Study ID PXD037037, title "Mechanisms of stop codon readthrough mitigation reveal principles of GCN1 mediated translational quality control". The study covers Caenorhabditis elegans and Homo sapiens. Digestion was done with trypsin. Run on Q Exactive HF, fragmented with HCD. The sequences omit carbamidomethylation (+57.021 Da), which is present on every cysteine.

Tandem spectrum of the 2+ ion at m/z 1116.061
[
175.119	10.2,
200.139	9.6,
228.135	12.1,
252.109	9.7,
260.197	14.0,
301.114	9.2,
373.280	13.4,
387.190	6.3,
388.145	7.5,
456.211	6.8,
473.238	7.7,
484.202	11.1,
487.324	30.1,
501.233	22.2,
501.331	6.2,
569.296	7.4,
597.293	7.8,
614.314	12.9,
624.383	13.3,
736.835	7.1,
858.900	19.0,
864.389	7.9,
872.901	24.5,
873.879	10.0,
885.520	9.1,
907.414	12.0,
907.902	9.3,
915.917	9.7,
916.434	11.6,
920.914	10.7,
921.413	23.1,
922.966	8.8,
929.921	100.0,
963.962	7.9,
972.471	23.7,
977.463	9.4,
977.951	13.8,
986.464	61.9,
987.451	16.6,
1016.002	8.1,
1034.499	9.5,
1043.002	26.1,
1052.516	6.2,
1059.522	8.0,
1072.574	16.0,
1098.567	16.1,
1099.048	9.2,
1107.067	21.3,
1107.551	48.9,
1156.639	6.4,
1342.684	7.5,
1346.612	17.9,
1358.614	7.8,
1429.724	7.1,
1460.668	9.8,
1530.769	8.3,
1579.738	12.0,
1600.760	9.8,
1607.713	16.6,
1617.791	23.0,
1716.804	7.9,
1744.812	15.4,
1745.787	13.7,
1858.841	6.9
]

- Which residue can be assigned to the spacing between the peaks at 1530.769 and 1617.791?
  The two peaks differ by 87.022; this matches serine (S), residue mass 87.032.

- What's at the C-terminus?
  Lysine, symbol K.

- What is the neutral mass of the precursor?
  Subtract 1.00728 from the m/z and multiply the result by 2: 2230.107 Da.

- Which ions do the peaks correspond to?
  260.197 is y_2+ +LK, 373.280 is y_3+ +L, 487.324 is y_4+ +N, 624.383 is y_5+ +H, 1156.639 is y_9+, 1342.684 is y_11+ +GE, 1429.724 is y_12+ +S, 1530.769 is y_13+ +T, 1617.791 is y_14+ +S, 922.966 is y_16++ +NI, 1016.002 is y_18++ +GE, 1059.522 is y_19++ +S, 387.190 is b_4+, 501.233 is b_5+ +N, 614.314 is b_6+ +I, 1346.612 is b_13+, 1460.668 is b_14+ +N, 1607.713 is b_15+ +F, 1744.812 is b_16+ +H, 872.901 is b_16++, 1858.841 is b_17+ +N, 929.921 is b_17++, 986.464 is b_18++ +L, 1043.002 is b_19++ +L, 1600.760 is y_14-NH3+, 484.202 is b_5-NH3+, 597.293 is b_6-NH3+, 864.389 is b_16-NH3++, 920.914 is b_17-H2O++, 921.413 is b_17-NH3++, 977.463 is b_18-H2O++, 977.951 is b_18-NH3++, 1034.499 is b_19-NH3++, 473.238 is a_5+, 1579.738 is a_15+, 1716.804 is a_16+, 1107.067 is parent-H2O++, 1107.551 is parent-NH3++, 200.139 is int. NI-CO, 228.135 is int. NI, 252.109 is int. HN, 301.114 is int. GEN, 388.145 is int. SGEN

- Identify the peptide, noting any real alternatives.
  LSGENISTSGERDNFHNLLK
Match confidence: firm, 99%
Other candidates: n/a

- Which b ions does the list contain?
  b4, b5, b6, b13, b14, b15, b16, b17, b18 and b19.

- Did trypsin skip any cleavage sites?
  1: after R12.